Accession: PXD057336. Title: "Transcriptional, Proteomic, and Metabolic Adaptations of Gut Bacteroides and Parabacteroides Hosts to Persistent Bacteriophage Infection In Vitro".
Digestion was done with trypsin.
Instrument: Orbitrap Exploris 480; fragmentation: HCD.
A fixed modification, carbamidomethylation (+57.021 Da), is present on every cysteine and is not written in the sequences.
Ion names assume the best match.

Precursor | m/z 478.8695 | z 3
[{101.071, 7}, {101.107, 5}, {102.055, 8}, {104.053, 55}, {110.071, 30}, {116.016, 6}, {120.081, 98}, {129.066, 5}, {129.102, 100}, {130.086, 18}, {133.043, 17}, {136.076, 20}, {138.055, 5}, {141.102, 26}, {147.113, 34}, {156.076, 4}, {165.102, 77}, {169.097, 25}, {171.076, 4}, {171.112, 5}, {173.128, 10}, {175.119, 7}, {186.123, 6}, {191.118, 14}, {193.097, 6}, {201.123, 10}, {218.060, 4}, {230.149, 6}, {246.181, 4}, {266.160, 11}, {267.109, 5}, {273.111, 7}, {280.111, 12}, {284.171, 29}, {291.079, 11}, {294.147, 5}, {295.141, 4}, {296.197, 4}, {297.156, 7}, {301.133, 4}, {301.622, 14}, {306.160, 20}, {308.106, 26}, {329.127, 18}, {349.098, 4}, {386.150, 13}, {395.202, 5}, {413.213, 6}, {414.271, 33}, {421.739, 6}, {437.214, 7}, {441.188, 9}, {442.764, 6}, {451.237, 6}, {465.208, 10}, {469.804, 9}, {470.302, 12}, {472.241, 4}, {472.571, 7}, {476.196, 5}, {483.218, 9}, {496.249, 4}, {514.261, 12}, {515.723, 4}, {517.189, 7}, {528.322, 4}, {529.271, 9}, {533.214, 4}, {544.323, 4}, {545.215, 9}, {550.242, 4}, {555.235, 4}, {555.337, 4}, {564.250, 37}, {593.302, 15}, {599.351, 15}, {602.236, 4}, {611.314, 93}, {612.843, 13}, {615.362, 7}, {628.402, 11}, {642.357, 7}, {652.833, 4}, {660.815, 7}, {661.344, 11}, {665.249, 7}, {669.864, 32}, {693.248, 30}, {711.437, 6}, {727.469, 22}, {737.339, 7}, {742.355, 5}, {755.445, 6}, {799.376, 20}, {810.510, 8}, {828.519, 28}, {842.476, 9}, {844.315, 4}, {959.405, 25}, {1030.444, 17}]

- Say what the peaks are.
  y1: 147.113
y2: 284.171
y3: 413.213
y4: 514.261
y5: 611.314
y5(2+): 306.160
y6: 742.355
y7: 799.376
y8: 959.405
y9: 1030.444
y9(2+): 515.723
y10(2+): 564.250
b2: 308.106
b4: 476.196
b6: 693.248
y1-18: 129.102
y1-17: 130.086
y2-18: 266.160
y3-18: 395.202
y4-18: 496.249
y5-18: 593.302
y5-18(2+): 297.156
a2: 280.111
a6: 665.249
PA-28 internal: 141.102
PA internal: 169.097
CG internal: 218.060
EH internal: 267.109
CPA internal: 329.127
CGM internal: 349.098
PACG internal: 386.150
PTEH internal: 465.208
PACGM internal: 517.189
imm(K): 101.107
imm(E): 102.055
imm(M): 104.053
imm(H): 110.071
imm(F): 120.081
imm(C(cam)): 133.043

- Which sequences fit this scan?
  FCPACGMPTEHK
ID confidence: 0.99
Also possible: none close
Probably co-isolated: KTVTIPAVK/2 at m/z 478.81, with b2 230.149, y2 246.181, y4 414.271, y6 628.402, b7 711.437, y7 727.469, b8 810.510, y8 828.519